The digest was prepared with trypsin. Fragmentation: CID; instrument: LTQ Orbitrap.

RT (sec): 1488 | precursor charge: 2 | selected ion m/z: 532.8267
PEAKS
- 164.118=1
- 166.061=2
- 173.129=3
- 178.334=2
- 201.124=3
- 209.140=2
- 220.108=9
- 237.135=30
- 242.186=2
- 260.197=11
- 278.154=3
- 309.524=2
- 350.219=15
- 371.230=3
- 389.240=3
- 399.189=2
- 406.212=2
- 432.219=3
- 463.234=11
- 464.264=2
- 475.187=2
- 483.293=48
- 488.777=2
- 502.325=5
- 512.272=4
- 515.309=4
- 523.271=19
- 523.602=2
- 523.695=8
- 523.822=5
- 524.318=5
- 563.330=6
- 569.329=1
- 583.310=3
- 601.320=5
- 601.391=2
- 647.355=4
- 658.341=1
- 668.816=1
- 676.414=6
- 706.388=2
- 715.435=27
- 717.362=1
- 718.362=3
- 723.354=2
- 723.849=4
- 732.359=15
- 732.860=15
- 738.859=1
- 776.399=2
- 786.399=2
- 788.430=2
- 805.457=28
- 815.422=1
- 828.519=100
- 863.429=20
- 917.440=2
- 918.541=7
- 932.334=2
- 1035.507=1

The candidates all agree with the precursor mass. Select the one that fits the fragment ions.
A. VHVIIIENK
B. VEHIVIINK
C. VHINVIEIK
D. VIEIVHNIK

C, sequence VHINVIEIK. Matched b and y ion counts: 4 for A, 2 for B, 14 for C and 4 for D.

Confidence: 99%
Peaks accounted for:
* 828.519 = y7+
* 483.293 = y8++
* 237.135 = b2+
* 805.457 = b7+
* 715.435 = y6+
* 350.219 = b3+
* 260.197 = y2+
* 918.541 = b8+
* 676.414 = b6+
* 563.330 = b5+
* 524.318 = precursor-NH3++
* 523.822 = precursor-H2O++
* 502.325 = y4+
* 371.230 = y3-H2O+
* 389.240 = y3+
* 601.391 = y5+
* 209.140 = a2+
* 788.430 = b7-NH3+
* 242.186 = y2-H2O+
* 464.264 = b4+